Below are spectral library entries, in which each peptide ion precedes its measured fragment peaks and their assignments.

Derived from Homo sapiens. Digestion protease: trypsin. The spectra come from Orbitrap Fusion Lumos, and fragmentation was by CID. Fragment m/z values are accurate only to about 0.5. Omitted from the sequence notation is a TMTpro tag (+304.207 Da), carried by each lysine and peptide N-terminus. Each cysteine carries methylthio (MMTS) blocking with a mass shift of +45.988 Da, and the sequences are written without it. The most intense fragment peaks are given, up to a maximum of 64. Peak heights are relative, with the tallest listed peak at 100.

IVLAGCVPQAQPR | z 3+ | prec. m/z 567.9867
177.1 | 6.5
195.1 | 10.3
221.2 | 4.9
239.2 | 15.9
250.4 | 12.6
272.2 | 24.1 (y2)
283.2 | 10.6
284.2 | 7.5
287.1 | 6.1
294.3 | 5.5
327.2 | 14.9
328.2 | 6.1
331.2 | 7.8
348.8 | 45.8 (y6 2+)
371.3 | 11.5
375.2 | 6.7
379.8 | 10.8
400.2 | 6.2 (y3)
404.1 | 5.1
409.8 | 15.9
425.2 | 13.3
426.4 | 6.4
448.6 | 9.5
451.3 | 24.8
452.4 | 5.6
454.3 | 44.6 (b6 2+)
463.8 | 27.0
471.0 | 8.7
488.0 | 19.5
492.8 | 8.8
501.5 | 7.8 (y9 2+)
503.8 | 89.2 (b7 2+)
508.3 | 6.5
523.7 | 17.2
544.6 | 79.9
545.6 | 36.3
546.3 | 6.3
556.1 | 5.6
561.8 | 7.9
614.4 | 56.2
615.4 | 18.2
626.1 | 25.0
652.1 | 15.6 (b10 2+)
675.3 | 5.5
696.4 | 100.0 (y6)
697.3 | 31.4 (y6 iso1)
716.0 | 5.1 (b11 2+)
720.3 | 7.1
758.5 | 6.6 (b5)
764.4 | 4.9 (b12 2+)
806.5 | 5.1
807.5 | 7.6
826.4 | 8.2
870.4 | 8.5
907.5 | 20.2 (b6)
908.5 | 5.2 (b6 iso1)
913.5 | 6.3
914.5 | 10.0
915.5 | 5.7
958.5 | 14.3
975.5 | 4.9
1002.6 | 6.1
1006.5 | 27.0 (b7)
1007.5 | 10.2 (b7 iso1)
Estimated confidence: 99%

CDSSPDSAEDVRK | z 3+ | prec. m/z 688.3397
353.8 | 50.7 (y3 2+)
388.3 | 8.2
439.7 | 5.7
451.3 | 10.5 (y1)
547.5 | 6.4
548.3 | 7.0 (b8-H2O 2+)
551.4 | 6.6
555.0 | 43.6 (y7 2+)
555.9 | 5.2
560.3 | 15.2
569.1 | 13.2 (b2)
572.7 | 10.6
588.6 | 9.0
590.3 | 7.1 (y2-NH3)
612.7 | 8.9 (y8 2+ or b9-H2O 2+)
623.4 | 21.7
629.3 | 8.7
648.3 | 5.1
650.0 | 12.6
656.0 | 100.0 (b3)
657.9 | 9.0
659.3 | 8.6
660.4 | 11.0
661.4 | 5.1
662.1 | 5.4
666.6 | 9.2
667.4 | 10.6
670.4 | 8.2 (b10-H2O 2+)
671.4 | 9.4
672.2 | 5.7
673.6 | 5.1
676.5 | 12.5
678.6 | 7.6
679.6 | 18.9 (b10 2+)
680.4 | 7.4
682.6 | 15.9 (precursor-H2O 3+)
703.0 | 10.1
742.5 | 5.1
743.3 | 9.7 (b4)
744.2 | 8.9
747.8 | 18.7 (y11 2+)
748.4 | 37.2
752.9 | 8.1
755.1 | 6.9
789.5 | 7.5
805.3 | 5.9 (y12 2+)
807.0 | 5.2 (b12 2+)
815.9 | 9.9
916.1 | 5.1
917.7 | 8.3
944.3 | 9.8
946.0 | 13.3
951.8 | 32.6
952.7 | 78.1
953.7 | 28.6
954.6 | 88.4
955.4 | 47.6
956.4 | 16.1
966.1 | 5.2
967.1 | 11.1
968.6 | 5.4
1357.5 | 13.7 (b10)
1358.5 | 16.5
1359.5 | 6.5
Estimated confidence: 99%

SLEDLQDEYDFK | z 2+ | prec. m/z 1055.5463
392.3 | 7.6 (b1)
451.3 | 17.5 (y1)
598.4 | 74.1 (y2)
599.4 | 11.5 (y2 iso1)
634.3 | 14.1 (b3)
652.4 | 4.4
713.3 | 16.8 (y3)
748.3 | 5.7
749.4 | 70.3 (b4)
750.3 | 15.3 (b4 iso1)
862.5 | 21.8 (b5)
876.4 | 19.5 (y4)
877.4 | 7.0 (y4 iso1)
923.3 | 4.3
940.6 | 4.9
987.6 | 9.3 (y5-H2O)
988.6 | 8.0
989.6 | 5.6
990.4 | 38.9 (b6)
996.1 | 4.4
1005.5 | 49.0 (y5)
1006.6 | 12.6 (y5 iso1)
1016.9 | 10.1
1022.9 | 60.1
1030.9 | 16.7
1032.5 | 7.1
1037.5 | 7.6
1046.7 | 43.2 (precursor-H2O 2+)
1047.6 | 4.4
1104.5 | 4.7
1105.6 | 50.7 (b7)
1106.5 | 9.8 (b7 iso1)
1120.5 | 24.4 (y6)
1121.5 | 7.4 (y6 iso1)
1230.7 | 8.3
1231.6 | 6.3
1234.5 | 24.5 (b8)
1235.5 | 5.4 (b8 iso1)
1248.6 | 13.1 (y7)
1361.6 | 62.5 (y8)
1362.6 | 19.6 (y8 iso1)
1397.6 | 18.6 (b9)
1398.6 | 7.1 (b9 iso1)
1476.7 | 21.2 (y9)
1477.7 | 6.9 (y9 iso1)
1512.7 | 100.0 (b10)
1513.7 | 32.3 (b10 iso1)
1605.7 | 11.8 (y10)
1606.8 | 5.0 (y10 iso1)
1659.7 | 22.3 (b11)
1660.7 | 5.3 (b11 iso1)
1718.9 | 8.6 (y11)
1805.8 | 5.0
1878.9 | 4.5
1880.9 | 8.5
1937.9 | 4.9
1948.9 | 8.6
1949.9 | 25.7
1950.8 | 17.5
1951.8 | 10.9
1953.9 | 13.4
1955.0 | 33.1
1955.9 | 28.5
1956.8 | 10.3
Estimated confidence: 99%